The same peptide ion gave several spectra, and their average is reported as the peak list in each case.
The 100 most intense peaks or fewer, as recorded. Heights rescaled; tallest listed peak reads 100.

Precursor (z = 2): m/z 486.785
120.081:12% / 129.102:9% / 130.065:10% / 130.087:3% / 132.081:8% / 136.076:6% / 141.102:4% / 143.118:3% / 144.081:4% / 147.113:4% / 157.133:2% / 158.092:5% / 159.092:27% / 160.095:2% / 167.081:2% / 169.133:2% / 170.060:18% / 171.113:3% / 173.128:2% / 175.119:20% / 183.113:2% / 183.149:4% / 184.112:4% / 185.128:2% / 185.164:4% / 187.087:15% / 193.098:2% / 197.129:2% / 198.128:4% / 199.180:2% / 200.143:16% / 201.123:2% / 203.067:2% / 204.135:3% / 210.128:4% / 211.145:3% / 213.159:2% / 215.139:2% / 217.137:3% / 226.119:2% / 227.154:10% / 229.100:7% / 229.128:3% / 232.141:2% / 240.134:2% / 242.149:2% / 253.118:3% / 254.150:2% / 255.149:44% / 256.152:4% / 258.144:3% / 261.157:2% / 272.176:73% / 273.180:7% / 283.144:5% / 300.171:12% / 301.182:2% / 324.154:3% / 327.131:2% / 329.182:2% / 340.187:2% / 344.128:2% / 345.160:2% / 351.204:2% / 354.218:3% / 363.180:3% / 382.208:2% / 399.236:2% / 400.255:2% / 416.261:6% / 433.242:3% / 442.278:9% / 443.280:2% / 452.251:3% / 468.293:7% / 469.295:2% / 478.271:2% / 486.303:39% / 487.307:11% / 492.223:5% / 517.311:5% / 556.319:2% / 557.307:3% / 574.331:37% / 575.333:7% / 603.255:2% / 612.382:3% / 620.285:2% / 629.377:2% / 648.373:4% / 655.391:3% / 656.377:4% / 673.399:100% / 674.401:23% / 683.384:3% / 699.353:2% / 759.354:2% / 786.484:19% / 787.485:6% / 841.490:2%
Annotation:
175.119  y1
416.261  y4
517.311  y5
574.331  y6
673.399  y7
786.484  y8
300.171  b2
399.236  b3
557.307  b5
158.092  y1-NH3
229.128  y2-NH3
556.319  y6-H2O
655.391  y7-H2O
656.377  y7-NH3
272.176  a2
478.271  precursor-NH3++
143.118  int(GL-CO)
157.133  int(LA-CO)
171.113  int(GL)
185.128  int(LA)
185.164  int(IV-CO)
213.159  int(IV)
240.134  int(VGT-H2O)
242.149  int(GLA)
258.144  int(VGT)
329.182  int(GTGL)
159.092  imm(W)
160.095  imm(W) iso1
273.180  a2 iso1
575.333  y6 iso1
674.401  y7 iso1
787.485  y8 iso1
Rank 1: WIVGTGLAR, probability 99%
PTMs: none
Monoisotopic mass: 971.5553 Da
Order taken from the database: G6-A8

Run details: The sample was obtained from Escherichia coli. MS/MS fragmentation: HCD.